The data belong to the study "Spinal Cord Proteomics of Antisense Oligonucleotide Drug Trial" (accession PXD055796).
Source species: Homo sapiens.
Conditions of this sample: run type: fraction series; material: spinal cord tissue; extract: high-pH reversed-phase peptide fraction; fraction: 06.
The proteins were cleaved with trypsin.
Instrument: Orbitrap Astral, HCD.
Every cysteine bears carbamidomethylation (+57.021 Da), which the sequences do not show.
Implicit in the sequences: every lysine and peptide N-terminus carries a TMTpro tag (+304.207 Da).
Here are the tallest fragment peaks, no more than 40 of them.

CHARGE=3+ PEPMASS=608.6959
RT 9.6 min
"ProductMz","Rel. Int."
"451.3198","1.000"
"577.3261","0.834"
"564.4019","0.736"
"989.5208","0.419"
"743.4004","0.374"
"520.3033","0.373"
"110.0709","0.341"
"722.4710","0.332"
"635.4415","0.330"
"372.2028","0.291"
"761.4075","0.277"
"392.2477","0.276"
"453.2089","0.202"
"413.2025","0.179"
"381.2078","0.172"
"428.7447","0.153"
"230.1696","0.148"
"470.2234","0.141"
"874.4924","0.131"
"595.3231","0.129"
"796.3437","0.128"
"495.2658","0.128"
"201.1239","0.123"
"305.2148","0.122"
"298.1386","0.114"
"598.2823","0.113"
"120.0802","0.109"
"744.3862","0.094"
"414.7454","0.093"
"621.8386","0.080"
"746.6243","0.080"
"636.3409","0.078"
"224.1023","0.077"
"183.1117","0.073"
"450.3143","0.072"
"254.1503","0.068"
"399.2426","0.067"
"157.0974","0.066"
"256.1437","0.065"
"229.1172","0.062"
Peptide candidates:
#1 SQGPSLDLSALK - 99%
Calculated monoisotopic mass: 1823.0650 Da; Precursor mass error: +0.5 ppm; Protein match: Formin-like protein 1 (FMNL1, O95466); Residues: 685-696; Taxon: Homo sapiens; Neutral mass: 1823.066 Da; Stretches of unproven order: P4-S5
Labelled peaks:
183.11 → SL-H2O internal
201.12 → SL internal
229.12 → LD internal
305.21 → cleaved tag
392.25 → b1
413.20 → PSLD internal
451.32 → y1
520.30 → b2
564.40 → y2
577.33 → b3
635.44 → y3
722.47 → y4
743.40 → b5-H2O
744.39 → b5-NH3
761.41 → b5
874.49 → b6
989.52 → b7